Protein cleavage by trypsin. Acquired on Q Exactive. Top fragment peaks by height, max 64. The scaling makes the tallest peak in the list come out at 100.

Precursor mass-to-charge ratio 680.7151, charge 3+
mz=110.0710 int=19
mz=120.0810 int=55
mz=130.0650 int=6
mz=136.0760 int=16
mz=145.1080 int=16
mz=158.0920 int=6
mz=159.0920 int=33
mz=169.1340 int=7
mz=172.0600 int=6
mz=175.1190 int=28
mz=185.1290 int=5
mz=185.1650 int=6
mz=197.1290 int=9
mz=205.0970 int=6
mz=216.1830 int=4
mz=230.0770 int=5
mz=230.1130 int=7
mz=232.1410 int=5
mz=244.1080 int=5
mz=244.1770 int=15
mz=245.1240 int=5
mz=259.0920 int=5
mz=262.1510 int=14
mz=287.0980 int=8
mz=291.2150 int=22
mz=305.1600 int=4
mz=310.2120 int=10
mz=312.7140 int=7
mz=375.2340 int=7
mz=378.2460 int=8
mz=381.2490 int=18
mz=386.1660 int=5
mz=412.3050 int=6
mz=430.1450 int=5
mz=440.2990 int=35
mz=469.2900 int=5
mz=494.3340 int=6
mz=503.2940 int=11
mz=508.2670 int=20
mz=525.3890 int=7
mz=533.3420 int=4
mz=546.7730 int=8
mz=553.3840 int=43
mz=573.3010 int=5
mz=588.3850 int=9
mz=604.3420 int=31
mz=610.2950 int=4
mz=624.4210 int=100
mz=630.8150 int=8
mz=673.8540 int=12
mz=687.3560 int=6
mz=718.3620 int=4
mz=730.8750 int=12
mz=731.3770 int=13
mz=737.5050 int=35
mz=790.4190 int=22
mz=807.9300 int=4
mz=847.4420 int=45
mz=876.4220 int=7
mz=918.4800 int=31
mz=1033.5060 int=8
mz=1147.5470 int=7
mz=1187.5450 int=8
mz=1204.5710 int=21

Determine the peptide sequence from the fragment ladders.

With m/z 680.7151 and charge 3+, the precursor has a neutral mass of 2039.123 Da.

y fragments, read from the C-terminus, starting with one water and one proton (19.018):
y1 175.1190: +156.1012 = R
y2 262.1510: +87.0320 = S
y3 375.2340: +113.0830 = L/I
y4 503.2940: +128.0600 = Q
y5 604.3420: +101.0480 = T
y6 790.4190: +186.0770 = W
y7 847.4420: +57.0230 = G
y8 918.4800: +71.0380 = A
y9 1033.5060: +115.0260 = D
y10 1147.5470: +114.0410 = N
y11 1204.5710: +57.0240 = G
Subtracting the last y ion from MH+: 835.56 = an unread stretch

b-ion series, N-terminus onward, starting at 1.007 (a proton):
b1 244.1770: +243.1697 = V with the terminal +144.10
b3 440.2990: +196.1220 = a gap (could be P + V, in either order)
b4 553.3840: +113.0850 = L/I
b5 624.4210: +71.0370 = A
b6 737.5050: +113.0840 = L/I

b 737.5050 plus y 1204.5710 differs from the neutral mass plus two protons by 99.06 = V

Together the steps give [iTRAQ4plex]-V<196.1220>LALVGNDAGWTQLSR, with each open stretch written as its mass. Read L as L or I.

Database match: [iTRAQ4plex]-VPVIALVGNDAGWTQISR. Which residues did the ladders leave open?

- PV: calculated 196.121, observed 196.1220
The peptide's calculated mass is 2039.129 Da.

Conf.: 99%
Ions assigned:
cleaved tag 145.1080
y1-17 158.0920
immonium W 159.0920
PV-28 internal 169.1340
y1 175.1190
IA internal 185.1290
PV internal 197.1290
a1 216.1830
ND internal 230.0770
TQ internal 230.1130
GW internal 244.1080
b1 244.1770
y2-17 245.1240
y2 262.1510
GND internal 287.0980
PVI internal 310.2120
y3 375.2340
PVIA internal 381.2490
VGND internal 386.1660
a3 412.3050
b3 440.2990
PVIAL internal 494.3340
y4 503.2940
a4 525.3890
b4 553.3840
y5 604.3420
b5 624.4210
b6 737.5050
y6 790.4190
y7 847.4420
y8 918.4800
y9 1033.5060
y10 1147.5470
y11-17 1187.5450
y11 1204.5710